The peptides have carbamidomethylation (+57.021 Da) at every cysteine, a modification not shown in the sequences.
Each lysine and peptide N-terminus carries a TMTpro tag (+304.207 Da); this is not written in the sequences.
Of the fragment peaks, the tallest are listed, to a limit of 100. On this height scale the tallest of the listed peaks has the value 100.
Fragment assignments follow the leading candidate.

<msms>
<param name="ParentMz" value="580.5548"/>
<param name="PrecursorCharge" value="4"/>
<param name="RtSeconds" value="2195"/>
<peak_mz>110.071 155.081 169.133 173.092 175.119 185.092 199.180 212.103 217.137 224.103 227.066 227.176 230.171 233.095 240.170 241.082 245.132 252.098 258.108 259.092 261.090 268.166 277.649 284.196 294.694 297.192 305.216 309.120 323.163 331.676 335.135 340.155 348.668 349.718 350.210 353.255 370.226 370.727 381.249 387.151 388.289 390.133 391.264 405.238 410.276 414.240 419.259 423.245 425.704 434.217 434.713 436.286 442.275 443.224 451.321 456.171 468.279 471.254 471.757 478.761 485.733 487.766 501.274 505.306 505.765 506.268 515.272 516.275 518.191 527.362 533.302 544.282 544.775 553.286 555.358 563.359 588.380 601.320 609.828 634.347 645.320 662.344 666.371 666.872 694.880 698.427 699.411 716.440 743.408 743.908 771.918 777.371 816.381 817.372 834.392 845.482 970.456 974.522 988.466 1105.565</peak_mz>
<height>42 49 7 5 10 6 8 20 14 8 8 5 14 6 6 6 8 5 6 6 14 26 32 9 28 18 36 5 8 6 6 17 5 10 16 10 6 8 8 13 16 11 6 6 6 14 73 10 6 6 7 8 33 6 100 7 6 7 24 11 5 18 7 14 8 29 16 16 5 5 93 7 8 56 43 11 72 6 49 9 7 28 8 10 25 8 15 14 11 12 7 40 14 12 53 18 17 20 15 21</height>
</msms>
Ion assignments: {"y1 +K": 451.321, "y2 +H": 588.380, "y2^2": 294.694, "y3 +Q": 716.440, "y4 +E": 845.482, "y4^2": 423.245, "y5 +E": 974.522, "y5^2": 487.766, "y6 +M": 1105.565, "y6^2": 553.286, "y7^2 +I": 609.828, "y8^2 +L": 666.371, "y9^2 +G": 694.880, "y10^2 +P": 743.408, "y11^2 +G": 771.918, "b1 +N": 419.259, "b2 +N": 533.302, "b3 +E": 662.344, "b4 +D": 777.371, "b5 +G": 834.392, "b7 +PG": 988.466, "y3-H2O": 698.427, "y3-NH3": 699.411, "y3-NH3^2": 350.210, "y4-H2O^2": 414.240, "y5-H2O^2": 478.761, "y6-H2O^2": 544.282, "y6-NH3^2": 544.775, "y7-NH3^2": 601.320, "b2-NH3": 516.275, "b3-NH3": 645.320, "b5-H2O": 816.381, "b5-NH3": 817.372, "b7-H2O": 970.456, "a1": 391.264, "a2": 505.306, "a3": 634.347, "int(GP)": 155.081, "int(LI-CO)": 199.180, "int(GPG)": 212.103, "int(IM-CO)": 217.137, "int(LI)": 227.176, "int(ME-CO)": 233.095, "int(EE-H2O)": 241.082, "int(IM)": 245.132, "int(EQ)": 258.108, "int(EE)": 259.092, "int(ME)": 261.090, "int(PGL)": 268.166, "int(GLI)": 284.196, "int(PGLI)": 381.249, "int(EEQ)": 387.151, "int(MEE)": 390.133, "int(MEEQ)": 518.191, "imm. H": 110.071, "intact tag": 305.216, "y8^2+i": 666.872, "y10^2+i": 743.908}
Shortlist: {"NNEDGPGLIMEEQHK": "99%"}
Modified residues: only the fixed ones; Residues the ladder does not order: none

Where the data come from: The sample derives from Homo sapiens. Recorded for this sample: material: cells. The protease here was trypsin. Which fragmentation method? HCD.